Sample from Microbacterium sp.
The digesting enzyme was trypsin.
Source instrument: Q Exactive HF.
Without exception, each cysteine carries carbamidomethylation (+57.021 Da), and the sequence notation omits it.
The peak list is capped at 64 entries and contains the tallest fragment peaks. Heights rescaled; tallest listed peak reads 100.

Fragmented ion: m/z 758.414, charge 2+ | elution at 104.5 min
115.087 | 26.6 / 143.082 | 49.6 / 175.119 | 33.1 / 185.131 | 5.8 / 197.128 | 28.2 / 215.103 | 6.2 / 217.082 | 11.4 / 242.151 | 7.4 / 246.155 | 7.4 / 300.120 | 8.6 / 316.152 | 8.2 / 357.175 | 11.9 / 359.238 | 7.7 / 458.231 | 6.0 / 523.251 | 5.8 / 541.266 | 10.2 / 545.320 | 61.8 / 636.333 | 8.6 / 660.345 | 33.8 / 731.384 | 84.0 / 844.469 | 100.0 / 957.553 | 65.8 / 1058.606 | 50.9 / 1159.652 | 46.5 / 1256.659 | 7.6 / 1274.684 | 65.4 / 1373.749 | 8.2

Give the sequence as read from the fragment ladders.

The precursor appears at m/z 758.414 with charge 2+; its neutral mass is 1514.813 Da.

y ions: C-terminus first, starting mass water plus a proton (19.018):
y1 175.119: +156.101 = R
y2 246.155: +71.036 = A
y3 359.238: +113.083 = L/I
y4 545.320: +186.082 = W
y5 660.345: +115.025 = D
y6 731.384: +71.039 = A
y7 844.469: +113.085 = L/I
y8 957.553: +113.084 = L/I
y9 1058.606: +101.053 = T
y10 1159.652: +101.046 = T
y11 1274.684: +115.032 = D
y12 1373.749: +99.065 = V
Intact peptide (MH+) less the final y ion: 142.07 = maybe A + A

With a proton (1.007) as the starting point, the b ladder from the N-terminus reads:
b2 143.082: +142.075 = maybe A + A
b3 242.151: +99.069 = V
b4 357.175: +115.024 = D
b5 458.231: +101.056 = T

The steps fix [142.075]VDTTLLADWLAR, where a mass stands for residues that they leave open. I and L are not distinguished.

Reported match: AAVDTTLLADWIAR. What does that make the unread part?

142.075 = AA (calculated 142.074)
Whole peptide: calculated 1514.809 Da, measured 1514.813.

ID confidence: very strong, 99%
Explained peaks: 844.469 = y7, 731.384 = y6, 957.553 = y8, 1274.684 = y11, 545.320 = y4, 1058.606 = y9, 143.082 = b2, 1159.652 = y10, 660.345 = y5, 175.119 = y1, 115.087 = a2, 357.175 = b4, 217.082 = internal-DT, 541.266 = b6-H2O, 1373.749 = y12, 316.152 = internal-VDT, 359.238 = y3, 1256.659 = y11-H2O, 242.151 = b3, 246.155 = y2, 215.103 = internal-VD, 458.231 = b5, 185.131 = internal-LA